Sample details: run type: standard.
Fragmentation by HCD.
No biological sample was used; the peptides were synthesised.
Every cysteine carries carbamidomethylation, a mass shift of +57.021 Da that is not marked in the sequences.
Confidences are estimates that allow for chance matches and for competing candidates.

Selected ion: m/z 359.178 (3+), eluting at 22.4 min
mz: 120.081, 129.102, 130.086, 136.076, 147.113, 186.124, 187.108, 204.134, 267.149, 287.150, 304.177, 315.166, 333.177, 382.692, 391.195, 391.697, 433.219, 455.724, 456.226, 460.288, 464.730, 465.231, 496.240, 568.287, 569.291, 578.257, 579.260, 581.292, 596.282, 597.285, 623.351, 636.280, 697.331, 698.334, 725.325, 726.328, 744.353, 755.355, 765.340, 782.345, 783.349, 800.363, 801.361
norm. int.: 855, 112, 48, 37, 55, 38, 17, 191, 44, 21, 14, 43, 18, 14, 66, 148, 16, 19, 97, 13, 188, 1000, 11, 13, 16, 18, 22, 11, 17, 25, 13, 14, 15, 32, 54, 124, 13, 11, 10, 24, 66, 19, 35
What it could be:
- FFREYEGK, high
Calculated monoisotopic mass: 1074.5134 Da
Fragment annotation: 147.11 -> y1 +K | 204.13 -> y2 +G | 333.18 -> y3 +E | 496.24 -> y4 +Y | 391.20 -> y6(2+) +RE | 464.73 -> y7(2+) +F | 129.10 -> y1-H2O | 130.09 -> y1-NH3 | 186.12 -> y2-H2O | 187.11 -> y2-NH3 | 315.17 -> y3-H2O | 455.72 -> y7-H2O(2+) | 726.33 -> b5-NH3 | 267.15 -> a2 | 304.18 -> internal FR | 433.22 -> internal FRE | 578.26 -> internal REYE | 596.28 -> internal FREY | 120.08 -> imm F | 136.08 -> imm Y